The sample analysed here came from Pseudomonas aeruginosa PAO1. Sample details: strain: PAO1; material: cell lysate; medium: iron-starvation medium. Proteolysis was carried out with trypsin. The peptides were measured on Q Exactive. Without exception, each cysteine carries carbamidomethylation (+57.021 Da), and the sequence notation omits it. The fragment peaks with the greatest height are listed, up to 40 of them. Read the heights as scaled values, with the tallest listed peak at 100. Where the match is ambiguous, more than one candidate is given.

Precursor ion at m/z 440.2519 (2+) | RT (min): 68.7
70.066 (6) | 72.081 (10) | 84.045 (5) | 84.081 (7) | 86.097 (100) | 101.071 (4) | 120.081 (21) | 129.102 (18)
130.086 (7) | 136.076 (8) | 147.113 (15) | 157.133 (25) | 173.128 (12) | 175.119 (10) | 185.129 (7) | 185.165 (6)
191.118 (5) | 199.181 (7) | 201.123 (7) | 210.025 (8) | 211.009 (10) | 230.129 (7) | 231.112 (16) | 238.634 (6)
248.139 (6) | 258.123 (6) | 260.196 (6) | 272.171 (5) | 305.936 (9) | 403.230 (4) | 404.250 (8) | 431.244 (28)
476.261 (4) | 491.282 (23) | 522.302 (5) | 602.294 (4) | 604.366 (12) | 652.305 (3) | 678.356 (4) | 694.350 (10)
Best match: QFLSGSLK 0.99
Formula: C40H66N10O12; Explained intensity: 63%; Bond coverage: 5 of 7; Organism: Pseudomonas aeruginosa; Measured neutral mass: 878.489 Da
Marked peaks: [(84.045, "immonium Q-NH3"), (84.081, "immonium K-NH3"), (86.097, "immonium L/I"), (101.071, "a1"), (120.081, "immonium F"), (129.102, "y1-H2O"), (130.086, "y1-NH3"), (147.113, "y1"), (173.128, "int. LS-CO"), (201.123, "int. LS"), (248.139, "a2"), (258.123, "b2-H2O"), (260.196, "y2"), (404.250, "y4"), (431.244, "prec-H2O++"), (491.282, "y5"), (602.294, "b6-H2O"), (604.366, "y6")]